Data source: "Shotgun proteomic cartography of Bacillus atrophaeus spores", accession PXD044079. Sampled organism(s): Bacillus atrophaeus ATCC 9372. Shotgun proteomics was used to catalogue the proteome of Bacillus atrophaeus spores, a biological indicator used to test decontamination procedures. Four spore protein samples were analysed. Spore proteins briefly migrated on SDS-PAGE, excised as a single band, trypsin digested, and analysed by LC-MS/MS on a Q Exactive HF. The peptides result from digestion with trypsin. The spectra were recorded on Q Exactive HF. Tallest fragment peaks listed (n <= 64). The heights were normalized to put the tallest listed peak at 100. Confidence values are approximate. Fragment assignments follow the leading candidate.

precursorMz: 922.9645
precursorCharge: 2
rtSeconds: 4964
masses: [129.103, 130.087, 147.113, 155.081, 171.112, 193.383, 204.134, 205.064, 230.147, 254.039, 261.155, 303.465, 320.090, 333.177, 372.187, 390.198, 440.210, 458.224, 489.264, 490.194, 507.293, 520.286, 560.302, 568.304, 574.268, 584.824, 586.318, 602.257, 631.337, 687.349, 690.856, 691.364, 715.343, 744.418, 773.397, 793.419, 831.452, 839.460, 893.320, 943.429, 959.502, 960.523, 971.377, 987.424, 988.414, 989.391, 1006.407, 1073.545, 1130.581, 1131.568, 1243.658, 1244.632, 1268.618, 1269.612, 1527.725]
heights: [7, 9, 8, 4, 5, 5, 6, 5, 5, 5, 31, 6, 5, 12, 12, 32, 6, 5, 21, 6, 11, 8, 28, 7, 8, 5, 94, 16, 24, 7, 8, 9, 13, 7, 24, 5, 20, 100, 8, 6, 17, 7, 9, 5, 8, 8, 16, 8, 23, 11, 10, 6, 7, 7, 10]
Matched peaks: 129.103 (y(1)-H2O+) | 130.087 (y(1)-NH3+) | 147.113 (y(1)+) | 171.112 (int. LG) | 204.134 (y(2)+) | 261.155 (y(3)+) | 372.187 (y(4)-H2O+) | 390.198 (y(4)+) | 489.264 (y(5)+) | 560.302 (y(6)+) | 602.257 (b(5)+) | 631.337 (y(7)+) | 687.349 (a(6)+) | 690.856 (y(15)++) | 715.343 (b(6)+) | 744.418 (y(8)+) | 831.452 (y(9)+) | 943.429 (b(9)+) | 959.502 (y(11)+) | 1073.545 (y(12)+) | 1130.581 (y(13)+) | 1243.658 (y(14)+)
Proposed peptides:
  LISC(triox)HLGNGASIAAVEGGK	85%
  none of these	15%
Mass error: +2.5 ppm
Bonds covered: 15 of 18